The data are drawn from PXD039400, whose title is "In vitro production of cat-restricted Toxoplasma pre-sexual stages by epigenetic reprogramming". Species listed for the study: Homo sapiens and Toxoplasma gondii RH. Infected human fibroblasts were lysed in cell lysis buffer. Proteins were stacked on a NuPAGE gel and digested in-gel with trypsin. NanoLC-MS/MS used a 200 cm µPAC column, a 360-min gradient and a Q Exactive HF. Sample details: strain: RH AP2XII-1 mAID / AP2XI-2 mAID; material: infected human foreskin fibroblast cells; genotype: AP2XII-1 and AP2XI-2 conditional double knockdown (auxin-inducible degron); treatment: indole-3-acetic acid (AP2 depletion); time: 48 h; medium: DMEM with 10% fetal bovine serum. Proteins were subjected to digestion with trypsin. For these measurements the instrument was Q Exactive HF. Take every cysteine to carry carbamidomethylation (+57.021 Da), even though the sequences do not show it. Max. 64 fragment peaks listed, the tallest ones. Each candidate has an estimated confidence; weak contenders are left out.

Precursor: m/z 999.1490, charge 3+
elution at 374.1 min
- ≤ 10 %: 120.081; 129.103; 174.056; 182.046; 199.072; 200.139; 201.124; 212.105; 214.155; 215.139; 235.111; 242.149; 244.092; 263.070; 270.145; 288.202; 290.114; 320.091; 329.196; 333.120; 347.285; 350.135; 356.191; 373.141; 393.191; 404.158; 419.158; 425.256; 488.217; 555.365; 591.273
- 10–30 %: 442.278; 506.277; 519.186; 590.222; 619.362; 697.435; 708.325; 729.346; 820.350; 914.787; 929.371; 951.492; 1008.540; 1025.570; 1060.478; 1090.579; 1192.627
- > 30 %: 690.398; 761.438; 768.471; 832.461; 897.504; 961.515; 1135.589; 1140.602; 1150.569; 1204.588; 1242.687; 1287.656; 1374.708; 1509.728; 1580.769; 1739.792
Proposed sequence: NW(+31.99)ADAQTQIQNIAASFDQEAAAILM(+15.99)AR (prob. 90%)
Formula: C127H199N37O45S | Theoretical neutral mass: 2994.4141 Da | Mass error: +3.7 ppm | Share of listed intensity explained: 63% | Bond coverage: 15 of 26 | Source protein: Protein transport protein Sec23A (SEC23A, Q15436) | Location: 502-528 | Organism: Homo sapiens | Precursor neutral mass: 2994.425 Da | Order taken from the database: N1-W2, Q6-I9, Q10-I12, A14-F16, D17-Q18, M25-R27
Ion assignments: 1140.60: y11-CH4SO, 832.46: y8, 1374.71: y13-CH4SO, 1204.59: y11, 1580.77: y15, 1509.73: y14, 761.44: y7, 690.40: y6, 961.52: y9, 1287.66: y24-H2O++, 768.47: y8-CH4SO, 590.22: b5, 506.28: y4, 1060.48: b9, 697.44: y7-CH4SO, 1025.57: y10-CH4SO, 929.37: b8-H2O, 619.36: y5, 519.19: b4, 442.28: y4-CH4SO, 555.37: y5-CH4SO, 333.12: b2, 404.16: b3, 393.19: y3, 356.19: int(IQN), 290.11: int(W(+31.99)A), 329.20: y3-CH4SO, 350.14: int(SFD), 120.08: immonium F, 244.09: int(DQ), 214.16: int(QI-CO), 242.15: int(QI)